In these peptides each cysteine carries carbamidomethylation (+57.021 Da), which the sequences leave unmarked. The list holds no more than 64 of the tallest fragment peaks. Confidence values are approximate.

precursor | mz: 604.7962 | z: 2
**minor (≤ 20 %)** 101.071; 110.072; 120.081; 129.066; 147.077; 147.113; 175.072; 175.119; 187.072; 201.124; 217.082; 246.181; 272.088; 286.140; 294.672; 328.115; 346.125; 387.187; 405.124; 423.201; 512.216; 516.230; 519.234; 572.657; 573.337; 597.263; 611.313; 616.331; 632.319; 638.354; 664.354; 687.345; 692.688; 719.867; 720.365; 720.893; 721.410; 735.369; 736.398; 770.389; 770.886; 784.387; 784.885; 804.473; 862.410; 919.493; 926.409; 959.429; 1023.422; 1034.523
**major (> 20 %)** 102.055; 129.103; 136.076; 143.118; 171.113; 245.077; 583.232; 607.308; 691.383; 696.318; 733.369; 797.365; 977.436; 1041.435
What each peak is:
y1-H2O: 129.103
a2: 147.077
y1: 147.113
b2: 175.072
y2: 246.181
b3-H2O: 272.088
b4: 405.124
y6: 691.383
y7: 804.473
y8: 919.493
y9: 1034.523
Best match: SSDDISCVVVK
Confidence in the match: probable
Molecular formula: C49H85N13O20S
Mass error: +2.0 ppm
Matched intensity: 16%
Bond coverage: 6 of 10
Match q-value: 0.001
Neutral mass: 1207.578 Da
Order not fixed by the main ion series: S6-V9

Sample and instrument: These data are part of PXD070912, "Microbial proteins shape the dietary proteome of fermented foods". Sample conditions: material: tempeh; extract: SDS lysate, S-Trap tryptic peptides. Enzyme: trypsin. MS2 spectra: HCD, acquired on Orbitrap Exploris 480.